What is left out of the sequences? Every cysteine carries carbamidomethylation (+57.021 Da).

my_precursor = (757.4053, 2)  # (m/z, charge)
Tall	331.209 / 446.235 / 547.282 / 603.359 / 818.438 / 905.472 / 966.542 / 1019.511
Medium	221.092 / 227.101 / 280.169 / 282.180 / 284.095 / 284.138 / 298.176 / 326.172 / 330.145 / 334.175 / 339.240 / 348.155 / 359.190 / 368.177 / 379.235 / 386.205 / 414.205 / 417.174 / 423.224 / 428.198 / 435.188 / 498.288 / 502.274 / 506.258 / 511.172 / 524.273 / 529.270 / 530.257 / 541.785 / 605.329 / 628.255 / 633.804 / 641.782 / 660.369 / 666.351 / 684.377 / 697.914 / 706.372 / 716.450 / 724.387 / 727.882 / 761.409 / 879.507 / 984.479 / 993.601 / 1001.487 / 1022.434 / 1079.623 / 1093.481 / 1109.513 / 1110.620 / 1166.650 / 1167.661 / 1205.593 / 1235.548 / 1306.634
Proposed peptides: {"SPYSISYLPLAFR": 0.99}
Mods: none
Molecular formula: C73H108N16O19
Precursor error: -1.1 ppm
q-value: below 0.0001
Neutral mass: 1512.796 Da
Order taken from the database: S1-Y3, P9-R13
Ion assignments: 603.359 y5; 716.450 y6; 879.507 y7; 966.542 y8; 1079.623 y9; 1166.650 y10; 348.155 b3; 435.188 b4; 330.145 b3-H2O; 417.174 b4-H2O; 530.257 b5-H2O; 282.180 int(PLA)

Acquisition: The material is from Arabidopsis thaliana. Conditions of this sample: extract: IgG bead affinity purification, in-gel tryptic digest. Proteins were subjected to digestion with trypsin. Acquisition instrument: maXis.